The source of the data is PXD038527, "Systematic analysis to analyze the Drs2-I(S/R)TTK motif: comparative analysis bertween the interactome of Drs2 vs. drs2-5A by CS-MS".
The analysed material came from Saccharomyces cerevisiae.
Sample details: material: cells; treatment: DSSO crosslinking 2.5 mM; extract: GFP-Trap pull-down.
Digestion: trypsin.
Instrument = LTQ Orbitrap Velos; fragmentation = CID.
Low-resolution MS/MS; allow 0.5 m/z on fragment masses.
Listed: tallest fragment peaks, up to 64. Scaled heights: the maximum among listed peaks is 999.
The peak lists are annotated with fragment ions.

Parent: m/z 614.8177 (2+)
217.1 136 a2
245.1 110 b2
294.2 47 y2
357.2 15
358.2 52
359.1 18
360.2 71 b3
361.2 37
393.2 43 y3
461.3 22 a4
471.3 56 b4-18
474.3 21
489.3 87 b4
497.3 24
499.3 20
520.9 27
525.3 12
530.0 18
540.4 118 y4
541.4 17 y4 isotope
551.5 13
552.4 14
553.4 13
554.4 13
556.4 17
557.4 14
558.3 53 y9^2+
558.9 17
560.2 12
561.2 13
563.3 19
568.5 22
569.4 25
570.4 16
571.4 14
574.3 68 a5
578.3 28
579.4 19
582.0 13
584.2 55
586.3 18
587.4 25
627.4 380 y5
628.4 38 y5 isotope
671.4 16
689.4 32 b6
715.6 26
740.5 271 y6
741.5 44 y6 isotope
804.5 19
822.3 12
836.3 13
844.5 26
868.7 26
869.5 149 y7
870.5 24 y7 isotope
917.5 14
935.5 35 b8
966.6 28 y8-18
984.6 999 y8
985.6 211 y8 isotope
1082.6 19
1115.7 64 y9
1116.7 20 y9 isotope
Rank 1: LMDEISFVFK - 0.99
Modified residues: none
Chemical formula: C58H89N11O16S
Theoretical neutral mass: 1227.6209 Da
Matched intensity: 80%
Cleavages seen: 8 of 9
Taxon: Saccharomyces cerevisiae
Order not fixed by the main ion series: F9-K10